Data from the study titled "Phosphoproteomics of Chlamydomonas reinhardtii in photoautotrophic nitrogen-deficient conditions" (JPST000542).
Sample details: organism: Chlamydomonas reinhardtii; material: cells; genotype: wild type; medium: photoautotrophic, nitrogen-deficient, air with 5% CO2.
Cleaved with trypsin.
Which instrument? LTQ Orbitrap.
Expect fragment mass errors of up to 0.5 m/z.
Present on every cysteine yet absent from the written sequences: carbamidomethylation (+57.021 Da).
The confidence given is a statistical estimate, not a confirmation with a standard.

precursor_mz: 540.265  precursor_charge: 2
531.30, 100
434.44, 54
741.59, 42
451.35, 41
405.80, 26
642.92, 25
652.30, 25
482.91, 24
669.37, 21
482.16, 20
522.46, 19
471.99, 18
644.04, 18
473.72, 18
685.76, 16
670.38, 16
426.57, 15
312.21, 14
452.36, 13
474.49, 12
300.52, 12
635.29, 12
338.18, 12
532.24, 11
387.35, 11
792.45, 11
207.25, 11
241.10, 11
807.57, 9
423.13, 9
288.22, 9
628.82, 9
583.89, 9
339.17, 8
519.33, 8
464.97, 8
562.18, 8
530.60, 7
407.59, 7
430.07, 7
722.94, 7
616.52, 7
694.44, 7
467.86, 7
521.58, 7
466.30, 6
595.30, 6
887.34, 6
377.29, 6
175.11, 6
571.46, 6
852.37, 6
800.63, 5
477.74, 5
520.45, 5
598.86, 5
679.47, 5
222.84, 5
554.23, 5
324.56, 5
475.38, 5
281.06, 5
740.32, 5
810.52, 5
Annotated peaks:
| m/z | ion |
|---|---|
| 175.11 | y1 +R |
| 288.22 | y2 +L |
| 387.35 | y3 +V |
| 741.59 | y7 |
| 792.45 | b9 |
| 810.52 | y8-H3PO4 |
| 434.44 | y9-H3PO4++ |
| 241.10 | b4-H3PO4 |
| 338.18 | b5-H3PO4 |
| 451.35 | b6-H3PO4 |
| 595.30 | b8-H3PO4 |
| 694.44 | b9-H3PO4 |
| 807.57 | b10-H3PO4 |
| 887.34 | b10-H2O |
| 452.36 | b6-H3PO4 isotope |
Proposed sequence: GGGS(ph)PLGSVLR
Match confidence: 99%
Not ruled out: -
Modified residues: phosphorylation on S4; Elemental formula: C42H75N14O17P; Matched intensity: 28%; Backbone bonds with an ion: 4 of 10; Observed mass: 1078.515 Da; Order not shown by the fragments: G1-S4, P5-S8